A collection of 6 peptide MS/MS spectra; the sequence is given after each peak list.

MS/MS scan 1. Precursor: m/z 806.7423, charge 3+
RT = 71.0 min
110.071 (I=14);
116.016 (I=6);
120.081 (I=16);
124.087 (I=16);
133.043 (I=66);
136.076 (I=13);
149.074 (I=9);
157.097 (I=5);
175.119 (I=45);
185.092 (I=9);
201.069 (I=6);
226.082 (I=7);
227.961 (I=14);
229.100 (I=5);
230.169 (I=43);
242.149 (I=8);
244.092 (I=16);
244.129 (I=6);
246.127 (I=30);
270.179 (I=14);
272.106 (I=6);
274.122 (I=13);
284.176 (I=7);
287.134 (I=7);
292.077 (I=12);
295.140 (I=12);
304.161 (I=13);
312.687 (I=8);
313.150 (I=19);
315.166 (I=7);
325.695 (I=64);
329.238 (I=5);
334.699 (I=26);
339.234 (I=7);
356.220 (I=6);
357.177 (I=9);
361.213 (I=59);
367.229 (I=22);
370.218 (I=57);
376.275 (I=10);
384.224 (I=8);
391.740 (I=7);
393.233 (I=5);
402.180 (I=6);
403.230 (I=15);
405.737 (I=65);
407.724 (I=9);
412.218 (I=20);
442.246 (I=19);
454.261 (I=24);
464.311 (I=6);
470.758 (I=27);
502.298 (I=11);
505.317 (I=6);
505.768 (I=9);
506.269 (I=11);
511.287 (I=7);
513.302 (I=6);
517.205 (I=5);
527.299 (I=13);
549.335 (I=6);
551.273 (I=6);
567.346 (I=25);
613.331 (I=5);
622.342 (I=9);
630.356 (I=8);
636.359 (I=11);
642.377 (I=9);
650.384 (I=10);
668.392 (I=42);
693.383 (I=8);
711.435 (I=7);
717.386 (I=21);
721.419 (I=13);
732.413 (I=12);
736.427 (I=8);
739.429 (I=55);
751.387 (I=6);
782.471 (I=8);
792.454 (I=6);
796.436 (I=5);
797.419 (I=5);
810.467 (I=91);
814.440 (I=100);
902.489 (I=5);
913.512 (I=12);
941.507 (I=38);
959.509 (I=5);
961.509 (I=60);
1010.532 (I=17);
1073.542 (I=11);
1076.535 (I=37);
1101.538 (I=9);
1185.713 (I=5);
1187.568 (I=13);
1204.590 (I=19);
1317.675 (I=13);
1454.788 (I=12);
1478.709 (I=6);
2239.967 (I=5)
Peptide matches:
1. (+229.16)-HSLTAAMC(+57.02)LQDFPSQVVER [high, 99%]
Peak labels:
110.071	H immonium
120.081	F immonium
133.043	C(cam) immonium
157.097	int(PS-CO)
175.119	y1
185.092	int(PS)
230.169	whole tag
242.149	int(LQ)
244.092	int(QD)
244.129	int(TAA)
246.127	int(C(+57.02)L-CO)
274.122	int(C(+57.02)L)
284.176	b3^2
287.134	y2-NH3
292.077	int(MC(+57.02))
295.140	int(PSQ-H2O)
304.161	y2
313.150	int(PSQ)
315.166	int(SQV)
325.695	b4-H2O^2
334.699	b4^2
339.234	a1
357.177	int(LQD)
361.213	b5-H2O^2
367.229	b1
370.218	b5^2
402.180	int(C(+57.02)LQ)
403.230	y3
405.737	b6^2
407.724	y7^2
412.218	int(PSQV)
454.261	b2
502.298	y4
511.287	int(PSQVV)
517.205	int(C(+57.02)LQD)
549.335	b3-H2O
551.273	b8^2
567.346	b3
613.331	y5-NH3
630.356	y5
650.384	b4-H2O
668.392	b4
711.435	a5
717.386	y6
721.419	b5-H2O
739.429	b5
782.471	a6
792.454	b6-H2O
796.436	y7-H2O
797.419	y7-NH3
810.467	b6
814.440	y7
913.512	a7
941.507	b7
961.509	y8
1073.542	a8
1076.535	y9
1101.538	b8
1187.568	y10-NH3
1204.590	y10
1317.675	y11

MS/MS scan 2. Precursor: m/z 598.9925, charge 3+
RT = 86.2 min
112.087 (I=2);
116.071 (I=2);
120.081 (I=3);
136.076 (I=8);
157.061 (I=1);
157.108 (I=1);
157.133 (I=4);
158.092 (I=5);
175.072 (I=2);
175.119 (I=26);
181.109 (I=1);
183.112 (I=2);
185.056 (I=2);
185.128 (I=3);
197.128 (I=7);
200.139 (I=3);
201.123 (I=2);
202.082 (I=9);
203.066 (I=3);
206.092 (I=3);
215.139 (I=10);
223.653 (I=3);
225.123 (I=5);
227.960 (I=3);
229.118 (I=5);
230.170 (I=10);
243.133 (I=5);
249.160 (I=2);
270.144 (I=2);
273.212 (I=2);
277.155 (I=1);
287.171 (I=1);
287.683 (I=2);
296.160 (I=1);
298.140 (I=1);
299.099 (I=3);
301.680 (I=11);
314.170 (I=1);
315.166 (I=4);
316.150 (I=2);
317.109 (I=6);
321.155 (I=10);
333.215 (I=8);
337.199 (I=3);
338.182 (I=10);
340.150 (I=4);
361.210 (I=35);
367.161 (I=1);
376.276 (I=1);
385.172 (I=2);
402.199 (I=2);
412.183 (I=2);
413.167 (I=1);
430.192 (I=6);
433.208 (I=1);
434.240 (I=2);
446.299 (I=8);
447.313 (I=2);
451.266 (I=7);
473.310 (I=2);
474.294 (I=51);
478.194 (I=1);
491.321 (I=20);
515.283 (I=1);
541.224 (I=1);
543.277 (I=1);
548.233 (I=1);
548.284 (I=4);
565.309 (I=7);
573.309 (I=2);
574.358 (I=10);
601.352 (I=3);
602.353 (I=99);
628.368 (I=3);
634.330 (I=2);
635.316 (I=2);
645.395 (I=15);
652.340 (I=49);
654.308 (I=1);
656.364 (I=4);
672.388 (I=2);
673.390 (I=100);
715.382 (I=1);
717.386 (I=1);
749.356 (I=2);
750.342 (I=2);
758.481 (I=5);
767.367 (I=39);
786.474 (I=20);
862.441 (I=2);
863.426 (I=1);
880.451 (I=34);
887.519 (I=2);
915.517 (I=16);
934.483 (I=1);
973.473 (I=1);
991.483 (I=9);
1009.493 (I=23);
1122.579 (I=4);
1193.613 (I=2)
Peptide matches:
1. (+229.16)-MIQALELDSNLYR [high, 99%]
Peak labels:
112.087	R-NH3 immonium
136.076	Y immonium
157.108	y1-H2O
157.133	int(AL-CO)
158.092	y1-NH3
175.072	int(DS-CO)
175.119	y1
185.056	int(DS-H2O)
185.128	int(AL)
201.123	int(LD-CO)
202.082	int(SN)
203.066	int(DS)
215.139	int(LE-CO)
225.123	int(LE-H2O)
229.118	int(LD)
230.170	whole tag
243.133	int(LE)
249.160	int(LY-CO)
277.155	int(LY)
296.160	int(ALE-H2O)
298.140	int(LDS-H2O)
299.099	int(DSN-H2O)
314.170	int(ALE)
315.166	int(SNL)
316.150	int(LDS)
317.109	int(DSN)
321.155	y2-NH3
333.215	a1
338.182	y2
361.210	b1
430.192	int(LDSN)
434.240	y3-NH3
446.299	a2
451.266	y3
474.294	b2
548.284	y4-NH3
565.309	y4
574.358	a3
602.353	b3
634.330	y5-H2O
635.316	y5-NH3
645.395	a4
652.340	y5
656.364	b4-NH3
673.390	b4
749.356	y6-H2O
750.342	y6-NH3
758.481	a5
767.367	y6
786.474	b5
862.441	y7-H2O
863.426	y7-NH3
880.451	y7
887.519	a6
915.517	b6
991.483	y8-H2O
1009.493	y8
1122.579	y9
1193.613	y10

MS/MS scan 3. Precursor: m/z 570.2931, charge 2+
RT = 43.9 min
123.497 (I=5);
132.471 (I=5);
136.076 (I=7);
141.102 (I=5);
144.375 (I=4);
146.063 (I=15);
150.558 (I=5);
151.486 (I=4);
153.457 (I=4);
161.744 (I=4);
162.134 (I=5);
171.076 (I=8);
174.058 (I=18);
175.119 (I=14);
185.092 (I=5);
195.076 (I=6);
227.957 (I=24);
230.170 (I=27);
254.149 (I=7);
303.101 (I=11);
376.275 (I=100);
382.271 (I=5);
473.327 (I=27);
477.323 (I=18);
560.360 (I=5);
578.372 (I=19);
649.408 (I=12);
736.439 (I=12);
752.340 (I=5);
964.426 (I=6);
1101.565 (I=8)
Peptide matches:
1. (+42.01)-METSATTK(+229.16) [high, 99%]
Peak labels:
146.063	a1
174.058	b1
230.170	whole tag
303.101	b2
376.275	y1
477.323	y2
560.360	y3-H2O
578.372	y3
649.408	y4
736.439	y5

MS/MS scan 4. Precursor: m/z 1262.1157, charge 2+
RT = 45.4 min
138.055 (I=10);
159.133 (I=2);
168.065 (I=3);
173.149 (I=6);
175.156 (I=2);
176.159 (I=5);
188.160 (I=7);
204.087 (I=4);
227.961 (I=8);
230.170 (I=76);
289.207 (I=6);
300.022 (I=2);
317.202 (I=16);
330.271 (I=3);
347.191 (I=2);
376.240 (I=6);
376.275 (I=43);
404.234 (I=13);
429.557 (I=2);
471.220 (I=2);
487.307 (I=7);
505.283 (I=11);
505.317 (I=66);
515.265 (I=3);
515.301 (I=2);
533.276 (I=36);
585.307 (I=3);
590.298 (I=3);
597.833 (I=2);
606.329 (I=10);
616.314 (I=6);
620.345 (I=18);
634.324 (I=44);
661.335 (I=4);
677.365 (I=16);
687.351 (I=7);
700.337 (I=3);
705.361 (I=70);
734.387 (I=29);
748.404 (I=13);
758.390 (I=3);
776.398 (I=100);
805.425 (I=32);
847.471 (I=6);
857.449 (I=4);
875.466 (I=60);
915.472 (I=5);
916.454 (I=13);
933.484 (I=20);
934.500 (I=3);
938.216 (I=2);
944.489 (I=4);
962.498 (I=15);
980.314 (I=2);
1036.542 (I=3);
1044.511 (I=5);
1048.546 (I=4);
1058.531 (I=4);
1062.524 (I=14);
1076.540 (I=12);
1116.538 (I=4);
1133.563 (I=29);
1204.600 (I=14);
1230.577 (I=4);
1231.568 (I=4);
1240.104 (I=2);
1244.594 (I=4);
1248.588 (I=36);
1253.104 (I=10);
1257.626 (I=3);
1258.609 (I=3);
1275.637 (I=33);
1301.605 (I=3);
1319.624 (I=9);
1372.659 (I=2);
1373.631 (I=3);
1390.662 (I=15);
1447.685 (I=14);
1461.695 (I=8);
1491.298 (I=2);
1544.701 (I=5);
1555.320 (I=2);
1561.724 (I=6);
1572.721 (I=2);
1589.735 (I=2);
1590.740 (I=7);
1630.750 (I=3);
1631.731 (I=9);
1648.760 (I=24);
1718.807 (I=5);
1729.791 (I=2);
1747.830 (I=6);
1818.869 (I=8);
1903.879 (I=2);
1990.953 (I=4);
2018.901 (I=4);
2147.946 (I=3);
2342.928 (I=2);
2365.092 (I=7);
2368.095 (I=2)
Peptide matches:
1. (+229.16)-SSETAAVSNGDAAAEQANDEK(+229.16) [high, 99%]
Peak labels:
230.170	whole tag
289.207	a1
317.202	b1
376.240	a2
376.275	y1
404.234	b2
487.307	y2-H2O
505.283	a3
505.317	y2
515.265	b3-H2O
533.276	b3
606.329	a4
616.314	b4-H2O
620.345	y3
634.324	b4
677.365	a5
687.351	b5-H2O
705.361	b5
734.387	y4
748.404	a6
758.390	b6-H2O
776.398	b6
805.425	y5
847.471	a7
857.449	b7-H2O
875.466	b7
915.472	y6-H2O
916.454	y6-NH3
933.484	y6
934.500	a8
944.489	b8-H2O
962.498	b8
1044.511	y7-H2O
1048.546	a9
1058.531	b9-H2O
1062.524	y7
1076.540	b9
1116.538	b10-NH3
1133.563	b10
1204.600	y9
1230.577	b11-H2O
1231.568	b11-NH3
1248.588	b11
1253.104	p-H2O^2
1257.626	y10-H2O
1258.609	y10-NH3
1275.637	y10
1301.605	b12-H2O
1319.624	b12
1372.659	b13-H2O
1373.631	b13-NH3
1390.662	b13
1447.685	y12
1461.695	b14
1544.701	y13-NH3
1561.724	y13
1572.721	b15-H2O
1590.740	b15
1630.750	y14-H2O
1631.731	y14-NH3
1648.760	y14
1718.807	b16
1747.830	y15
1818.869	y16
1903.879	b18
1990.953	y18
2018.901	b19
2147.946	b20

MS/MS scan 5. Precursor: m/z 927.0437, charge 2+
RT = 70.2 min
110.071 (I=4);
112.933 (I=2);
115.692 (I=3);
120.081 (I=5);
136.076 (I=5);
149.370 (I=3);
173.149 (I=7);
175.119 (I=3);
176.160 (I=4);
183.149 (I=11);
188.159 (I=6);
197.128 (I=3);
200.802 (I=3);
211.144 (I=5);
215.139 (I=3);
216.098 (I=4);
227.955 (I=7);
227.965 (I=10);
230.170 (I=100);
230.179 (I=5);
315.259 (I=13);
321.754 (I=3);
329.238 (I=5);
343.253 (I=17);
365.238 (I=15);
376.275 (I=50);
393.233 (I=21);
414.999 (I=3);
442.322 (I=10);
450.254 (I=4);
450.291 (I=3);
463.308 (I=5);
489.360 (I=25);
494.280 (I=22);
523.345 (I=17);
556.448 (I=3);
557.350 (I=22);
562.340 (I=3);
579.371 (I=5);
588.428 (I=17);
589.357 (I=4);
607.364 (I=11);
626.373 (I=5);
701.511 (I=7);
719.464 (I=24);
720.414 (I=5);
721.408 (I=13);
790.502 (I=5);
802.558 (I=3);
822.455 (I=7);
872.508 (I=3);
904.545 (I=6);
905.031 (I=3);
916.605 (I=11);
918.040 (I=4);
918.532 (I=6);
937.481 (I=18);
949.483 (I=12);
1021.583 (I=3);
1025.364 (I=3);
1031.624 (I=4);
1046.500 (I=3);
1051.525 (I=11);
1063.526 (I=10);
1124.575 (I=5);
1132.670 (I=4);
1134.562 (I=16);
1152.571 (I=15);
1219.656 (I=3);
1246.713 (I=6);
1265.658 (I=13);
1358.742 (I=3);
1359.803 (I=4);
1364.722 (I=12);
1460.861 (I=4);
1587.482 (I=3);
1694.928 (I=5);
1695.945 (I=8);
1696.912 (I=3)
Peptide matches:
1. (+229.16)-YTLNTDNTLVIK(+229.16) [high, 99%]
Peak labels:
136.076	Y immonium
197.128	int(TL-H2O)
215.139	int(TL)
216.098	int(NT)
230.170	whole tag
365.238	a1
376.275	y1
393.233	b1
450.291	y6-NH3^2
489.360	y2
494.280	b2
579.371	a3
588.428	y3
589.357	b3-H2O
607.364	b3
701.511	y4
721.408	b4
802.558	y5
822.455	b5
916.605	y6
918.040	p-H2O^2
918.532	p-NH3^2
937.481	b6
1031.624	y7
1051.525	b7
1124.575	a8
1132.670	y8
1134.562	b8-H2O
1152.571	b8
1246.713	y9
1265.658	b9
1359.803	y10
1364.722	b10
1460.861	y11

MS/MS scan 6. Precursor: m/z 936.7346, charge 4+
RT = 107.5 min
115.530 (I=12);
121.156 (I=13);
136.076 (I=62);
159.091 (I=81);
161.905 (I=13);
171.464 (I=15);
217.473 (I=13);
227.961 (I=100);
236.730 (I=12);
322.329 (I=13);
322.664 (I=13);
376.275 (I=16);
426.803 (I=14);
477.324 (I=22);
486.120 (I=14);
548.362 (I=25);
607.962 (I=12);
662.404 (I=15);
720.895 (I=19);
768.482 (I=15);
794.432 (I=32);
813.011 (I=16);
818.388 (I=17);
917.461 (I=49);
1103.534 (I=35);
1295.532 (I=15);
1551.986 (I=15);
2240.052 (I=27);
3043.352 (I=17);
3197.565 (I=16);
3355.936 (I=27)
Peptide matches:
1. (+229.16)-IC(+57.02)DEAVWYLQVMQGNLYLSNLNDLNATK(+229.16) [fairly high, 90%]
Peak labels:
136.076	Y immonium
159.091	W immonium
376.275	y1
477.324	y2
548.362	y3
662.404	y4
818.388	b5
917.461	b6
1103.534	b7

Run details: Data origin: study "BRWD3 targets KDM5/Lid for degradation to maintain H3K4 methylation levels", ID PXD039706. The sample was sourced from Drosophila melanogaster. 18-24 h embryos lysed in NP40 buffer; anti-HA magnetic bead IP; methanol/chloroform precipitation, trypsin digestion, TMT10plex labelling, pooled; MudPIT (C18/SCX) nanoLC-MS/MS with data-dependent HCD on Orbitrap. Experimental condition: material: embryos; time: 18-24 h after egg laying; extract: anti-HA immunoprecipitation; mixed conditions: BRWD3-HA IP and Oregon-R control IP, 3 replicates each. The peptides result from digestion with trypsin. MS/MS on Orbitrap Fusion, fragmentation by HCD.